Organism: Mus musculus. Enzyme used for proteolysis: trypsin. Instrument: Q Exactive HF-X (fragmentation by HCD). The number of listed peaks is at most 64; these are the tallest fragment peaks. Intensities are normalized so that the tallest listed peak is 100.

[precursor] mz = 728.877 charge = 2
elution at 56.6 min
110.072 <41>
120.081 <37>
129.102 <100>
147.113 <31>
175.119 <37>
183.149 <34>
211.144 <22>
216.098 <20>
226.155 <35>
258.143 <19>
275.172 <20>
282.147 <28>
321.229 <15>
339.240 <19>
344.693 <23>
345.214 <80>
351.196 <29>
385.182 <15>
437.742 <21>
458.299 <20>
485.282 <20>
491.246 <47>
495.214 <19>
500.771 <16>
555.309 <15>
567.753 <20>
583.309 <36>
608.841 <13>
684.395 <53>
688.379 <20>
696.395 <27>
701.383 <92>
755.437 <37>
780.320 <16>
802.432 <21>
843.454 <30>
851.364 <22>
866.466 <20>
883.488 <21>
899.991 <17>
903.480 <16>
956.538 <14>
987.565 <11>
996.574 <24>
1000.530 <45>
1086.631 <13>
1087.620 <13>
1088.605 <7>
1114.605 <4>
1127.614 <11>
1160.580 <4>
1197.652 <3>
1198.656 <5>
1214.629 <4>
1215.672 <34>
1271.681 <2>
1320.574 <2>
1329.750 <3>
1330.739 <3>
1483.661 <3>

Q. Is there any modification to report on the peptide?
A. None to report.

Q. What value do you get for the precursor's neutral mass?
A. 1455.739 Da, found by subtracting 1.00728 from the m/z and multiplying the difference by 2.

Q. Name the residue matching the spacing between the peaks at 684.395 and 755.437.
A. With a residue mass of 71.037, alanine (A) matches the gap of 71.042.

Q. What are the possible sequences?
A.
* GGAGSMLQAPELPTK [0.99]

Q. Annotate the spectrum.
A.
y1-H2O 129.102
y1 147.113
internal AGS 216.098
y3 345.214
y4 458.299
y10-H2O²⁺ 555.309
y6 684.395
y7 755.437
y8-NH3 866.466
y8 883.488
y9 996.574
y10 1127.614
y12 1271.681
Likely co-fragmented peptide: KPLPDHVSIVEPKDEILPTTPISEQK (4+), giving b2 226.155, y2 275.172, b3 339.240, y4 491.246, b6 688.379, y6 701.383, y7 802.432, y8 903.480, b9 987.565, y9 1000.530, b10 1086.631, b11 1215.672